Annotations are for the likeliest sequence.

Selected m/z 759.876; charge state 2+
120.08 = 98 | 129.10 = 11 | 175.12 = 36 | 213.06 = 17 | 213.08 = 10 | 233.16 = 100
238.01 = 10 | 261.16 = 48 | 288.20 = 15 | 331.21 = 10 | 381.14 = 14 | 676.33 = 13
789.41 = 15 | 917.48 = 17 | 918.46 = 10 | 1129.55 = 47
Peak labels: 120.08 F immonium | 175.12 y1 | 233.16 a2 | 261.16 b2 | 331.21 y3 | 676.33 y6 | 789.41 y7 | 917.48 y9 | 1129.55 y11
Matches:
  FLEPDGALSEEGVR (0.99)
Modifications: none; Molecular formula: C66H103N17O24; Theoretical neutral mass: 1517.7362 Da; Share of listed intensity explained: 81%

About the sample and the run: Species sampled: Microbacterium sp. LEw-1055. Sample details: strain: Viu22. Proteolysis was carried out with trypsin. MS used: Q Exactive HF.